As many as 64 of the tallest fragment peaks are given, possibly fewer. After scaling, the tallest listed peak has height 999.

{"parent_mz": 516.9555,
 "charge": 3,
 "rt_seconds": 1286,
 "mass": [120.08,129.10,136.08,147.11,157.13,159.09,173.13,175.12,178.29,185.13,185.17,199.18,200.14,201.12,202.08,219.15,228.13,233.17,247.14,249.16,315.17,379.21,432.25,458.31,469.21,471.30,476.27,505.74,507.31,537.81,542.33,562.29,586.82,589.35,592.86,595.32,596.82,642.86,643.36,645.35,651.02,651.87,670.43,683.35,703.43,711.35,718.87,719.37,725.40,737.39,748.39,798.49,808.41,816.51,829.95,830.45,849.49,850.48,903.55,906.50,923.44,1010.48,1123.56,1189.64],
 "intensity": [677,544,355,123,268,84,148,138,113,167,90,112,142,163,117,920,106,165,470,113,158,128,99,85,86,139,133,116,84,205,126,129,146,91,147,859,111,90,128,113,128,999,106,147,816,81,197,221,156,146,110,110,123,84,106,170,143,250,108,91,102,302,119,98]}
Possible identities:
  VFLN(deam)GNSLPVKGFR [98%]
Mods: deamidation on N4 | Molecular formula: C72H113N19O19 | Theoretical neutral mass: 1547.8460 Da | Precursor mass error: -0.9 ppm | Bond coverage: 10 of 13 | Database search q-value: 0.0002 | From protein: DNA topoisomerase 2-alpha (Top2a, Q01320) | Taxon: Mus musculus
Fragment ions: [(175.12, "y_1+"), (379.21, "y_3+"), (507.31, "y_4+"), (703.43, "y_6+"), (816.51, "y_7+"), (903.55, "y_8+"), (537.81, "y_10++"), (1189.64, "y_11+"), (595.32, "y_11++"), (651.87, "y_12++"), (725.40, "y_13++"), (247.14, "b_2+"), (589.35, "y_5-NH3+"), (586.82, "y_11-NH3++"), (642.86, "y_12-H2O++"), (643.36, "y_12-NH3++"), (219.15, "a_2+"), (173.13, "int SL-CO"), (201.12, "int SL"), (202.08, "int NS"), (315.17, "int NSL"), (120.08, "imm F")]

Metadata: Species sampled: Mus musculus. Conditions of this sample: material: chromatoid body from testis; genotype: control (Smg6 floxed, Ngn3-Cre negative); extract: DDX4 immunoprecipitation (chromatoid body isolation). Enzymatic digestion was performed using trypsin. These are HCD spectra acquired on LTQ Orbitrap Elite.